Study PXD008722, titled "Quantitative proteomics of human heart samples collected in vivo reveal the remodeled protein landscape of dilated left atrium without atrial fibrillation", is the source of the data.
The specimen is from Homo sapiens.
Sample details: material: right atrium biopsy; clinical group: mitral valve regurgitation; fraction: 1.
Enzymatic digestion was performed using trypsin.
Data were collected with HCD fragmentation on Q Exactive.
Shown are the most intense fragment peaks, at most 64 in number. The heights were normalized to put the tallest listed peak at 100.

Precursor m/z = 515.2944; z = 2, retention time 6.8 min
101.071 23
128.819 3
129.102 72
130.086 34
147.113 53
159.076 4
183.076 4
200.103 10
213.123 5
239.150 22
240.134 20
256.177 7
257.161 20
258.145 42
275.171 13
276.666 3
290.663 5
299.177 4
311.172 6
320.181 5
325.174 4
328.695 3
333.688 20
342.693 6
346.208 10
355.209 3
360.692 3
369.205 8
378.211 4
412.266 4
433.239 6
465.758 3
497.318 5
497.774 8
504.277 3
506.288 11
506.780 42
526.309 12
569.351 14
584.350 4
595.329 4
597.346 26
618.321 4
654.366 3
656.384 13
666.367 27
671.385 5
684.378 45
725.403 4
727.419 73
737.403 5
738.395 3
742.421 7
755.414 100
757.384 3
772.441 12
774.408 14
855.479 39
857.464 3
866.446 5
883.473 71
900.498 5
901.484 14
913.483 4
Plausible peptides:
  VRGVNASAQK | firm
Molecular formula: C42H76N16O14
Calculated monoisotopic mass: 1028.5727 Da
Share of listed intensity explained: 87%
Bond coverage: 8 of 9
Protein: Spectrin beta chain, non-erythrocytic 1 (SPTBN1, Q01082)
Position in protein: 584-593
Neutral mass: 1028.574 Da
Labelled peaks: 101.071 Imm-Q | 129.102 y1-H2O+ | 130.086 y1-NH3+ | 147.113 y1+ | 159.076 internal AS | 200.103 internal AQ | 239.150 b2-NH3+ | 256.177 b2+ | 257.161 y2-H2O+ | 258.145 y2-NH3+ | 275.171 y2+ | 290.663 b6-NH3++ | 299.177 b6++ | 333.688 b7-H2O++ | 342.693 b7++ | 346.208 y3+ | 369.205 b8-H2O++ | 378.211 b8++ | 412.266 b4+ | 433.239 y4+ | 465.758 y9++ | 504.277 y5+ | 506.288 parent-H2O++ | 506.780 parent-NH3++ | 526.309 b5+ | 569.351 a6+ | 597.346 b6+ | 618.321 y6+ | 656.384 a7+ | 666.367 b7-H2O+ | 684.378 b7+ | 727.419 a8+ | 737.403 b8-H2O+ | 738.395 b8-NH3+ | 755.414 b8+ | 757.384 y8-NH3+ | 774.408 y8+ | 855.479 a9+ | 866.446 b9-NH3+ | 883.473 b9+ | 913.483 y9-NH3+